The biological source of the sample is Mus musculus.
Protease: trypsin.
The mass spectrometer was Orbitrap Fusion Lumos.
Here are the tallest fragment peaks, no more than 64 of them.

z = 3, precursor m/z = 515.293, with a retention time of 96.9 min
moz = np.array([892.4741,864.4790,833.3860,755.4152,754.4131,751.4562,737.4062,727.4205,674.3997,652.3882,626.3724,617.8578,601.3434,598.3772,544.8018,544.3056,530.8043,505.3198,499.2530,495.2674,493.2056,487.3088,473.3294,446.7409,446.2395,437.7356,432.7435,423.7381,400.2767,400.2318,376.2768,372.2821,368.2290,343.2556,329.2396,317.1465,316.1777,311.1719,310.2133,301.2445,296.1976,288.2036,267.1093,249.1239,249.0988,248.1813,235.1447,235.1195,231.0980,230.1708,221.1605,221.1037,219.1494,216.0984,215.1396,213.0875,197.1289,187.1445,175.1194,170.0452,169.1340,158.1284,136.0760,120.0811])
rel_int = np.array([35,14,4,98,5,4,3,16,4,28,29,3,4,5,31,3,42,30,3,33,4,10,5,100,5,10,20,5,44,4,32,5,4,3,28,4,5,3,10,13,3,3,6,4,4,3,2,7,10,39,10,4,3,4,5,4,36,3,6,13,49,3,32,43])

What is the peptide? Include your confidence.
1) TSQVTLYVFEK(tmt) (0.99)

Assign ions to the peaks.
* 120.0811 = imm F
* 136.0760 = imm Y
* 230.1708 = cleaved tag
* 317.1465 = b3+
* 376.2768 = y1+
* 487.3088 = y2-H2O+
* 499.2530 = b5-H2O+
* 505.3198 = y2+
* 652.3882 = y3+
* 751.4562 = y4+
* 864.4790 = a8+
* 892.4741 = b8+

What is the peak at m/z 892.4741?
You are looking at b8+ at m/z 892.4741, which corresponds to the first 8 residues (TSQVTLYV), charge 1+.